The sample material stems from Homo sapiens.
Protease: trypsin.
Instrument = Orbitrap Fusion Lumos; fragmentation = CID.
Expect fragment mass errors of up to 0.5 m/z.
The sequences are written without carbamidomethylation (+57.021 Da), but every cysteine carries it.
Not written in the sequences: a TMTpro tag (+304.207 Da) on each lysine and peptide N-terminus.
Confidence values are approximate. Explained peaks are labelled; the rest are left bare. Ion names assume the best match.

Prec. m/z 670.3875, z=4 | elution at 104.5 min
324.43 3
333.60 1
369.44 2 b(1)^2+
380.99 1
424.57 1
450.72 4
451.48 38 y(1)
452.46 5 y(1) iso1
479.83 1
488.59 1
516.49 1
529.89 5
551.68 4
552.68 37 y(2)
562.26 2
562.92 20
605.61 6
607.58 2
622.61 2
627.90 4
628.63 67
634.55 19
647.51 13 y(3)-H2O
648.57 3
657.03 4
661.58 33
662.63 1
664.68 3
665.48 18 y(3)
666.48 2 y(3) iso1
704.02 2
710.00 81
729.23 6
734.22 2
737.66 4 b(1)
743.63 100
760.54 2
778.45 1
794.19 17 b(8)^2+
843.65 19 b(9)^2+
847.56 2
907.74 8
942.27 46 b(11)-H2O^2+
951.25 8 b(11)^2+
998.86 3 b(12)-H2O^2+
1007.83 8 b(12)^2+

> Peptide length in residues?
15 residues in total.

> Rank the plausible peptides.
1. KPTFMDEEVQSILTK - firm

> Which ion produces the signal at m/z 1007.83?
m/z 1007.83 is identified as b(12)^2+, representing the first 12 residues (KPTFMDEEVQSI), charge 2+.